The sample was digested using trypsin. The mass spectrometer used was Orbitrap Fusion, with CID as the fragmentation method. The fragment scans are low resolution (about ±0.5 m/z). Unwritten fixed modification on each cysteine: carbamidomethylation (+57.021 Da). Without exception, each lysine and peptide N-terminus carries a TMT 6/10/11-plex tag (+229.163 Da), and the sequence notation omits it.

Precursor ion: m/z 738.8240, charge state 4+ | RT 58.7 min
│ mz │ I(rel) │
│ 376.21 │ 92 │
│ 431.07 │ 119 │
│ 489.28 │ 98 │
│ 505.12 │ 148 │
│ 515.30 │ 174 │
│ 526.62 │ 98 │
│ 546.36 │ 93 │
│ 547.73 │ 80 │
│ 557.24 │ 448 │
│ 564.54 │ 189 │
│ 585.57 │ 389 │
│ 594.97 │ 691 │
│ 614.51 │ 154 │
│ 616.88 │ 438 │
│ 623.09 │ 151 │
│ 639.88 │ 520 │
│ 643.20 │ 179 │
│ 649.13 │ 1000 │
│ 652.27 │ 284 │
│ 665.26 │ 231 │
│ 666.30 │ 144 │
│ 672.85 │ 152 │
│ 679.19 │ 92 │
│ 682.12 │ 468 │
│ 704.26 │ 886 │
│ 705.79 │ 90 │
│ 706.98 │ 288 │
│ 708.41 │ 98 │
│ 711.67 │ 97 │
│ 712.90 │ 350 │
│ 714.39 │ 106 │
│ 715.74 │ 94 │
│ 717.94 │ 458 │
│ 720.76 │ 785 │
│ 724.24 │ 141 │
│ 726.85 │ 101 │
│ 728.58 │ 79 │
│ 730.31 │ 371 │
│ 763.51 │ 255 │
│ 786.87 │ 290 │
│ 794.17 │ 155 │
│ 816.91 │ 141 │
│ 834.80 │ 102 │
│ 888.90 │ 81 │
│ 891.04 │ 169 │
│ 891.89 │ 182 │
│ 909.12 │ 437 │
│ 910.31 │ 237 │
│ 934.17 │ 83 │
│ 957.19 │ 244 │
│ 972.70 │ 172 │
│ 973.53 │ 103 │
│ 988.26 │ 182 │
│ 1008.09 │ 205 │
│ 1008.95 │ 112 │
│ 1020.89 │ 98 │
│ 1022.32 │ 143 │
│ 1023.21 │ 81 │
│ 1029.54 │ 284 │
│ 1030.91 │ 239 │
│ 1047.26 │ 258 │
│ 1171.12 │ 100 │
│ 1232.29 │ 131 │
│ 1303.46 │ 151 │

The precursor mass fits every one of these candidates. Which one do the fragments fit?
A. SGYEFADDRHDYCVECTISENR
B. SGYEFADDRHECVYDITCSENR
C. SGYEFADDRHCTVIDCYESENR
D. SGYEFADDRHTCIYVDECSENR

D
Matched fragment ions of the b and y series: 11 for A, 10 for B, 11 for C and 23 for D.

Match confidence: 99%
Peak labels:
505.12  y4
649.13  b14+++
665.26  y5
682.12  b15+++
704.26  b10++
794.17  y6
834.80  b12++
909.12  y7
910.31  y7 13C
972.70  b14++
1008.09  y8
1008.95  y8 13C
1022.32  b15++
1171.12  y9